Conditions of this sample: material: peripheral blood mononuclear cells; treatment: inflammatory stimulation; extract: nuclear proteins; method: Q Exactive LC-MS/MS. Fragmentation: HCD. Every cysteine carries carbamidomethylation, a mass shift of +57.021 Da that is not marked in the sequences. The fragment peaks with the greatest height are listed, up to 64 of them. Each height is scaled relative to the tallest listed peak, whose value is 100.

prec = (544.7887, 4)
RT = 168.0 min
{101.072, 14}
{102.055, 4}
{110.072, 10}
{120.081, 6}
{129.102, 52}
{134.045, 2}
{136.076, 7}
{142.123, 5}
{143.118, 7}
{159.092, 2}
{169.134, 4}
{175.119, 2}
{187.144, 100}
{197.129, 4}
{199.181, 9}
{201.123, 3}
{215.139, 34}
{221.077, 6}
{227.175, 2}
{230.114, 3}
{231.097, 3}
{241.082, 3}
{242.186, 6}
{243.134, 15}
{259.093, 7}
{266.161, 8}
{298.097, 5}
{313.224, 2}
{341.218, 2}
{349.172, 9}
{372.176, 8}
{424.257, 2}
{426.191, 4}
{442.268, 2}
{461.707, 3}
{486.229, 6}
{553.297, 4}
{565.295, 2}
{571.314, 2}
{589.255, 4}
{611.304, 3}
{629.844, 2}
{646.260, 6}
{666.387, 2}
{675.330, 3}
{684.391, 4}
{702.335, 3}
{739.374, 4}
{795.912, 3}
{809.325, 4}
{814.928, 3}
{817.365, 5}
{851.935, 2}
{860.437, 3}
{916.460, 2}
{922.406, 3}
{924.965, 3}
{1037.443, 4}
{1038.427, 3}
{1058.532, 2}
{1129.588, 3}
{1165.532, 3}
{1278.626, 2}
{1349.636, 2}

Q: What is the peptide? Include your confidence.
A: TLIEELKALKDLYCHKSD
Probability correct: 99%
Other candidates: nothing close

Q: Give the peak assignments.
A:
102.06,imm. E
110.07,imm. H
134.05,y1
136.08,imm. Y
187.14,a2
197.13,b2-H2O
199.18,int(LI-CO)
215.14,b2
221.08,y2
227.18,int(LI)
231.10,int(EE-CO)
241.08,int(EE-H2O)
242.19,int(LK)
243.13,int(IE)
259.09,int(EE)
266.16,int(HK)
298.10,int(CH)
313.22,int(LKA)
349.17,y3
372.18,int(IEE)
426.19,int(CHK)
442.27,int(ELKA)
461.71,y7^2
486.23,y4
589.26,int(YCHK)
646.26,y5
675.33,y11^2
739.37,y12^2
795.91,y13^2
809.33,y6
851.94,y14-NH3^2
860.44,y14^2
916.46,y15-NH3^2
922.41,y7
924.97,y15^2
1037.44,y8
1165.53,y9
1278.63,y10
1349.64,y11

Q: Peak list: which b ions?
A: b2.